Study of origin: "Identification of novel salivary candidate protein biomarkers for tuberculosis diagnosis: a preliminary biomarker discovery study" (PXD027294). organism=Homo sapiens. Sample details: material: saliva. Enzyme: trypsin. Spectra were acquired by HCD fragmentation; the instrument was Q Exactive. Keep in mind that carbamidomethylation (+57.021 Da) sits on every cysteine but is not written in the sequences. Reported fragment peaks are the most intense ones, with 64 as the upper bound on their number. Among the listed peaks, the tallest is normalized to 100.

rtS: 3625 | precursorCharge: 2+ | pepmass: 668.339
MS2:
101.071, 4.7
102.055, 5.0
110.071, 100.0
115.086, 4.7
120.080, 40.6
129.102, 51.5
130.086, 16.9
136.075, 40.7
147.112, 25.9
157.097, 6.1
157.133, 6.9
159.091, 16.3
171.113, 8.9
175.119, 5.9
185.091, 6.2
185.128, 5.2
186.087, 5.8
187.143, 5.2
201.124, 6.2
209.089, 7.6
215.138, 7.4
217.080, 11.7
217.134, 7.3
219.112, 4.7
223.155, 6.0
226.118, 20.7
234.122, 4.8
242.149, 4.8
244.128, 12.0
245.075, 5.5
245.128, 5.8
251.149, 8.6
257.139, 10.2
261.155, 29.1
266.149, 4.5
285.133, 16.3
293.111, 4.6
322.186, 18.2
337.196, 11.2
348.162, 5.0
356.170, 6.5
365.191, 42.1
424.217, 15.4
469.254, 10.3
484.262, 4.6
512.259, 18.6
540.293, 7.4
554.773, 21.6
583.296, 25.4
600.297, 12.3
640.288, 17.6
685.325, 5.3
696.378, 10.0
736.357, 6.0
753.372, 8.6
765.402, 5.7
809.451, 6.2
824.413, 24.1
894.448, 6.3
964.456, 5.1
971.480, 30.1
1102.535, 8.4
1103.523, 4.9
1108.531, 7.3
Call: (carb)-ALHFAISEYNK (85%); alternatively other (15%)
Elemental formula: C61H90N16O18; Share of listed intensity explained: 77%; Backbone bonds with an ion: 8 of 10; Stretches of unproven order: A1-L2, S7-E8
Assignments:
immonium E	102.055
immonium H	110.071
immonium F	120.080
y1-H2O	129.102
y1-NH3	130.086
immonium Y	136.075
y1	147.112
int(AI-CO)	157.133
int(AI)	185.128
int(IS)	201.124
int(SE)	217.080
int(FA)	219.112
int(LH-CO)	223.155
y2-NH3	244.128
int(LH)	251.149
int(HF-CO)	257.139
y2	261.155
int(HF)	285.133
int(EY)	293.111
a3	337.196
int(HFA)	356.170
b3	365.191
y3	424.217
int(LHFA)	469.254
a4	484.262
b4	512.259
y9²⁺	554.773
b5	583.296
y5	640.288
b6	696.378
y6-NH3	736.357
y6	753.372
b7-H2O	765.402
y7	824.413
b8-H2O	894.448
y8	971.480
y9	1108.531